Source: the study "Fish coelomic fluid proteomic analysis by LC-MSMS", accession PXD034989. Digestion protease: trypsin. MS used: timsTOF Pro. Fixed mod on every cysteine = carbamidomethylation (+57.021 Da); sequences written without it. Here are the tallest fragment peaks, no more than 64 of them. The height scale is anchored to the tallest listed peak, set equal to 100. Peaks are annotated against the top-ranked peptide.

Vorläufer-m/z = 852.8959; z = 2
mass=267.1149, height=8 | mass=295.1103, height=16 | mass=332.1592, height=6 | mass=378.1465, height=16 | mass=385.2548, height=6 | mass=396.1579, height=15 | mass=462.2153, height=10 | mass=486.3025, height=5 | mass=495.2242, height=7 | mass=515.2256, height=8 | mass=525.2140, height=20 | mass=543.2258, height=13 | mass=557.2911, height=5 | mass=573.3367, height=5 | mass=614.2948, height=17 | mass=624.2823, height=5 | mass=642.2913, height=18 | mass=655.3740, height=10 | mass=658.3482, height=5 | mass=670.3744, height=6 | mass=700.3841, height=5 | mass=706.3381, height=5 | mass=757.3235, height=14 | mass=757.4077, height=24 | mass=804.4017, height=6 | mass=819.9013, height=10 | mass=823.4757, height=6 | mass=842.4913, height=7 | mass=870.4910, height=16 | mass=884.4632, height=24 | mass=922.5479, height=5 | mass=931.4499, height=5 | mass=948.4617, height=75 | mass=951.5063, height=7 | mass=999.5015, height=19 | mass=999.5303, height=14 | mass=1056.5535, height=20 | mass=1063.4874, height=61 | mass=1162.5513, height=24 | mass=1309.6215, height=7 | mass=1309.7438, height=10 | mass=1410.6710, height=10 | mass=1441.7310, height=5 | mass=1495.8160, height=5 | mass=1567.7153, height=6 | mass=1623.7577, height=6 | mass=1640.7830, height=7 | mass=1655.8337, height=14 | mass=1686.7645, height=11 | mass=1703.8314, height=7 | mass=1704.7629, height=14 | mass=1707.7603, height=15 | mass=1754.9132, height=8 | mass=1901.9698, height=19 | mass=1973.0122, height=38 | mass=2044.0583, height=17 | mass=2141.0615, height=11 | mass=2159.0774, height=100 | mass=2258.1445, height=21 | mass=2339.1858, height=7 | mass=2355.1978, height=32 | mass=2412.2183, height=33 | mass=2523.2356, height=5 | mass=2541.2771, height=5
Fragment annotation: 385.2548 y3 +PLR, 486.3025 y4 +T, 948.4617 y8, 1063.4874 y9 +D, 1162.5513 y10 +V, 1309.6215 y11 +F, 1410.6710 y12 +T, 295.1103 b2 +M[Oxidation]F, 396.1579 b3 +T, 543.2258 b4 +F, 642.2913 b5 +V, 757.3235 b6 +D, 884.4632 y8-CH4SO, 332.1592 b3-CH4SO, 378.1465 b3-H2O, 525.2140 b4-H2O, 624.2823 b5-H2O, 267.1149 a2, 614.2948 a5
Best hit: M[Oxidation]FTFVDPMSM[Oxidation]TPLR 0.60; else M[Oxidation]FTFVDPM[Oxidation]SMTPLR 0.35
Measured neutral mass: 1703.777 Da